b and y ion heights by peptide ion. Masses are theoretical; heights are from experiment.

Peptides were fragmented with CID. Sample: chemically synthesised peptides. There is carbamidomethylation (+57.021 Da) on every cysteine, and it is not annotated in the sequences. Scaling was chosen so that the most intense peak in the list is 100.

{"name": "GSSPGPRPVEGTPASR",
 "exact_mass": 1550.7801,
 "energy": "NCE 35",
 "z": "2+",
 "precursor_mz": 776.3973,
 "mass": [1407.734,1377.676,1320.702,1290.644,1223.649,1219.607,1166.628,1122.554,1069.575,1021.506,964.485,913.474,835.442,816.421,747.887,736.374,717.353,704.371,689.341,660.855,639.321,612.328,610.307,588.310,583.817,561.781,535.291,531.289,483.220,457.241,430.241,418.225,386.167,333.188,329.146,262.151,232.093],
 "h": [1,24,1,12,1,2,1,56,1,10,96,82,9,4,4,5,13,16,2,61,32,7,2,100,11,2,1,4,1,4,23,1,1,1,1,1,1],
 "assignment": ["y(14)","b(15)","y(13)","b(14)","y(12)","b(13)","y(11)","b(12)","y(10)","b(11)","b(10)","y(9)","b(9)","y(8)","y(15)(2+)","b(8)","y(7)","y(14)(2+)","b(15)(2+)","y(13)(2+)","b(7)","y(12)(2+)","b(13)(2+)","y(6)","y(11)(2+)","b(12)(2+)","y(10)(2+)","y(5)","b(6)","y(9)(2+)","y(4)","b(9)(2+)","b(5)","y(3)","b(4)","y(2)","b(3)"]}

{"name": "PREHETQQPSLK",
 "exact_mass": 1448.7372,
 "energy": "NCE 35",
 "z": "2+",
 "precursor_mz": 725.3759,
 "mass": [1352.692,1303.639,1196.591,1190.555,1103.523,1067.548,1006.470,930.489,878.411,801.446,750.353,700.399,676.849,652.323,649.305,595.781,572.340,552.265,520.263,503.739,444.282,439.709,401.227,383.204,375.680,347.229,260.197,254.161],
 "h": [1,18,7,3,2,11,100,5,25,22,4,6,37,55,26,24,5,7,17,22,44,1,1,6,1,4,3,6],
 "assignment": ["y(11)","b(11)","y(10)","b(10)","b(9)","y(9)","b(8)","y(8)","b(7)","y(7)","b(6)","y(6)","y(11)(2+)","b(11)(2+)","b(5)","b(10)(2+)","y(5)","b(9)(2+)","b(4)","b(8)(2+)","y(4)","b(7)(2+)","y(7)(2+)","b(3)","b(6)(2+)","y(3)","y(2)","b(2)"]}

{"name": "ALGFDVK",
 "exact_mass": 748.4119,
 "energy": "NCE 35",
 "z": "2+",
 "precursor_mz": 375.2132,
 "mass": [678.382,603.314,565.298,508.277,504.245,389.218,361.208,339.695,283.153,254.642,246.181,242.150,185.128,147.113],
 "h": [1,1,100,2,10,1,1,3,1,1,11,1,26,1],
 "assignment": ["y(6)","b(6)","y(5)","y(4)","b(5)","b(4)","y(3)","y(6)(2+)","y(5)(2+)","y(4)(2+)","y(2)","b(3)","b(2)","y(1)"]}

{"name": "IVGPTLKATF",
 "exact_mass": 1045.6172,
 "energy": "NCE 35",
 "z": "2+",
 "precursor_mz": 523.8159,
 "mass": [933.540,881.545,834.472,780.498,777.451,709.461,680.398,581.366,579.350,468.282,467.274,466.266,441.276,417.740,390.753,389.229,367.234,355.234,338.171,270.181,267.134,213.160,166.086],
 "h": [3,18,100,6,11,2,2,5,3,1,8,5,6,25,1,7,1,1,1,6,4,26,6],
 "assignment": ["y(9)","b(9)","y(8)","b(8)","y(7)","b(7)","y(6)","b(6)","y(5)","b(5)","y(9)(2+)","y(4)","b(9)(2+)","y(8)(2+)","b(8)(2+)","y(7)(2+)","b(4)","b(7)(2+)","y(3)","b(3)","y(2)","b(2)","y(1)"]}

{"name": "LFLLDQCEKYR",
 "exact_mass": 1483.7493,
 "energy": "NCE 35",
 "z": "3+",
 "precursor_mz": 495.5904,
 "mass": [1224.604,890.444,883.409,755.350,730.413,686.340,655.826,612.806,602.355,595.320,574.294,556.264,487.328,466.277,442.208,378.179,374.244,338.182,298.164,261.160,175.119],
 "h": [1,1,1,1,1,12,1,100,2,1,1,23,11,3,5,1,4,2,1,20,1],
 "assignment": ["y(9)","b(7)","y(6)","y(5)","b(6)","y(10)(2+)","b(10)(2+)","y(9)(2+)","b(5)","y(4)","b(9)(2+)","y(8)(2+)","b(4)","y(3)","y(6)(2+)","y(5)(2+)","b(3)","y(2)","y(4)(2+)","b(2)","y(1)"]}

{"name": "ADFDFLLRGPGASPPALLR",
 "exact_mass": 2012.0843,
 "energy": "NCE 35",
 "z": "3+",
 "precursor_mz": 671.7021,
 "mass": [1612.812,1564.932,1541.775,1444.722,1417.864,1347.669,1260.637,1191.696,1189.600,1132.579,1035.595,1035.526,978.573,978.504,971.531,919.994,881.520,840.483,824.499,822.403,806.910,771.391,753.462,722.865,709.436,709.319,666.430,652.893,630.822,596.352,595.304,569.377,566.793,518.301,518.267,489.790,489.756,472.324,449.167,441.264,401.287,377.235,334.140,333.719,288.203,285.192,201.147],
 "h": [1,1,1,1,1,9,3,1,1,1,15,15,40,40,2,1,5,37,9,18,1,1,45,3,46,46,29,39,32,100,5,19,2,32,32,12,12,4,8,1,1,5,33,1,1,3,1],
 "assignment": ["b(16)","y(15)","b(15)","b(14)","y(14)","b(13)","b(12)","y(12)","b(11)","b(10)","y(11)","b(9)","y(10)","b(8)","y(18)(2+)","b(18)(2+)","y(9)","y(16)(2+)","y(8)","b(7)","b(16)(2+)","b(15)(2+)","y(7)","b(14)(2+)","y(14)(2+)","b(6)","y(6)","y(13)(2+)","b(12)(2+)","y(12)(2+)","b(11)(2+)","y(5)","b(10)(2+)","y(11)(2+)","b(9)(2+)","y(10)(2+)","b(8)(2+)","y(4)","b(4)","y(9)(2+)","y(3)","y(7)(2+)","b(3)","y(6)(2+)","y(2)","y(5)(2+)","y(3)(2+)"]}

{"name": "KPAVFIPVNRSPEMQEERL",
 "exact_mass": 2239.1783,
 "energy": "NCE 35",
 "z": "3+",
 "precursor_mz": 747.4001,
 "mass": [1697.864,1274.616,1209.710,1118.515,1056.549,1055.049,1031.483,1008.023,976.999,972.504,966.577,934.430,922.970,912.477,852.534,849.436,847.956,805.387,792.894,783.927,753.466,718.406,674.347,656.413,653.885,637.812,605.359,561.843,559.761,546.288,543.329,516.245,417.246,403.197,396.261,377.237,297.192,288.203,272.168,226.155,209.126],
 "h": [1,1,1,3,100,1,3,70,5,80,1,1,80,18,1,30,2,5,89,5,1,3,3,11,3,1,3,2,1,1,2,1,11,1,5,1,1,3,1,2,1],
 "assignment": ["y(14)","y(10)","b(11)","y(9)","y(18)(2+)","b(18)(2+)","y(8)","y(17)(2+)","b(17)(2+)","y(16)(2+)","b(9)","y(7)","y(15)(2+)","b(16)(2+)","b(8)","y(14)(2+)","b(15)(2+)","y(6)","y(13)(2+)","b(14)(2+)","b(7)","b(13)(2+)","y(5)","b(6)","b(12)(2+)","y(10)(2+)","b(11)(2+)","b(10)(2+)","y(9)(2+)","y(4)","b(5)","y(8)(2+)","y(3)","y(6)(2+)","b(4)","b(7)(2+)","b(3)","y(2)","b(5)(2+)","b(2)","y(3)(2+)"]}

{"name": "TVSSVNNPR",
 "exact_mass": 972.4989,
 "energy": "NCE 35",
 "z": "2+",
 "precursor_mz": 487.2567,
 "mass": [872.458,799.394,773.390,702.342,686.358,599.326,588.299,500.258,474.256,436.733,387.199,386.215,375.187,343.683,300.167,288.155,272.172,250.632,201.123,175.119],
 "h": [1,1,100,3,14,21,2,18,6,3,30,4,4,4,1,6,9,1,31,3],
 "assignment": ["y(8)","b(8)","y(7)","b(7)","y(6)","y(5)","b(6)","y(4)","b(5)","y(8)(2+)","y(7)(2+)","y(3)","b(4)","y(6)(2+)","y(5)(2+)","b(3)","y(2)","y(4)(2+)","b(2)","y(1)"]}

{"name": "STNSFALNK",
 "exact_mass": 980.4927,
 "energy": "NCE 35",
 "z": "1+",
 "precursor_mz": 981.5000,
 "mass": [894.468,835.394,793.420,721.352,679.377,608.267,592.345,537.230,445.277,390.162,374.240,303.130],
 "h": [8,36,62,47,60,49,55,26,100,9,70,7],
 "assignment": ["y(8)","b(8)","y(7)","b(7)","y(6)","b(6)","y(5)","b(5)","y(4)","b(4)","y(3)","b(3)"]}

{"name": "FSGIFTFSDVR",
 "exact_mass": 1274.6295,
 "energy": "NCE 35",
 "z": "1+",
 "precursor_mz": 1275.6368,
 "mass": [1128.568,1101.525,1041.536,1002.457,984.515,887.430,871.431,800.398,724.362,653.329,623.315,552.282,476.246,405.213,389.214],
 "h": [23,20,100,24,43,7,33,16,26,16,25,16,11,6,7],
 "assignment": ["y(10)","b(10)","y(9)","b(9)","y(8)","b(8)","y(7)","b(7)","y(6)","b(6)","y(5)","b(5)","y(4)","b(4)","y(3)"]}

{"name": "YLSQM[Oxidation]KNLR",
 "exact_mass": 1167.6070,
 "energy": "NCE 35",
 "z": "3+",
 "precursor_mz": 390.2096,
 "mass": [892.467,881.419,805.435,767.376,677.376,639.281,530.341,503.279,492.245,446.737,403.221,402.246,384.191,364.187,339.192,288.203,277.155,265.674,175.119],
 "h": [1,1,1,1,1,1,1,15,1,100,1,1,10,1,1,1,10,1,1],
 "assignment": ["y(7)","b(7)","y(6)","b(6)","y(5)","b(5)","y(4)","y(8)(2+)","b(4)","y(7)(2+)","y(6)(2+)","y(3)","b(6)(2+)","b(3)","y(5)(2+)","y(2)","b(2)","y(4)(2+)","y(1)"]}

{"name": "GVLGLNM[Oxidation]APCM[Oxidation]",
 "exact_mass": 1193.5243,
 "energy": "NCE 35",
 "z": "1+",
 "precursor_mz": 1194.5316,
 "mass": [1137.510,1038.442,1029.486,925.358,869.455,868.336,772.402,755.252,701.365,641.209,554.330,494.174,440.287,423.137],
 "h": [1,40,16,25,3,4,57,100,6,16,2,26,1,65],
 "assignment": ["y(10)","y(9)","b(10)","y(8)","b(9)","y(7)","b(8)","y(6)","b(7)","y(5)","b(6)","y(4)","b(5)","y(3)"]}